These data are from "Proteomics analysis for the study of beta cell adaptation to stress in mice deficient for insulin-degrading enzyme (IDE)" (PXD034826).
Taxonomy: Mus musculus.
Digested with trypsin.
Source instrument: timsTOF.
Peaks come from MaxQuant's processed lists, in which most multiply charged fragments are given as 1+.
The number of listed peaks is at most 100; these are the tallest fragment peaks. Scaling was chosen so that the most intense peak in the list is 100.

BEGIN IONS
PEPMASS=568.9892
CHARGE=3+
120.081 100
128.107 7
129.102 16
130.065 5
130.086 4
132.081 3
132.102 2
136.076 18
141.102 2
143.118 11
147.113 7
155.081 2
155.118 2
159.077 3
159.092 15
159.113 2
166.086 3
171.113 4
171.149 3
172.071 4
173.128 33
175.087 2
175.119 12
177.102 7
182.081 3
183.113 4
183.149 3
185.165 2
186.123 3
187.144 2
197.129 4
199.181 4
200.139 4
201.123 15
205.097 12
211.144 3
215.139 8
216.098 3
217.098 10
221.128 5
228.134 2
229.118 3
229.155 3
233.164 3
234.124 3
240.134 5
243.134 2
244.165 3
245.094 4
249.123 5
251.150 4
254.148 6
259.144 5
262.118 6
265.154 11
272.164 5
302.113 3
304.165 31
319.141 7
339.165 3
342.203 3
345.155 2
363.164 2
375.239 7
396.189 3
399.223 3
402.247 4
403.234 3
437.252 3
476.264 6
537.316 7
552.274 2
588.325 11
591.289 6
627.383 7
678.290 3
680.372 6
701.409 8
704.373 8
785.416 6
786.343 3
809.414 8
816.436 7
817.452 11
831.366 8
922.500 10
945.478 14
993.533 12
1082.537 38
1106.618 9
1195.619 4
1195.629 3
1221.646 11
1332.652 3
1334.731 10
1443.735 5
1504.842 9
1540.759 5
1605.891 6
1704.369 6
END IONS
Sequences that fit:
  LSGLLDLALEKDYVR: more likely than not, 70%
  VTGLLDLALEKDYVR: less likely, 20%
The evidence is split between these peptides.
Precursor neutral mass: 1703.946 Da
Assigned peaks (top candidate):
y1+ 175.12
y3+ 437.25
y4+ 552.27
y5+ 680.37
y6+ 809.41
y7+ 922.50
y8+ 993.53
y9+ 1106.62
y10+ 1221.65
y11+ 1334.73
y13+ 1504.84
b2+ 201.12
b2-H2O+ 183.11
b3-H2O+ 240.13
a2+ 173.13
internal LLD 342.20
internal GLLD 399.22
imm. Y 136.08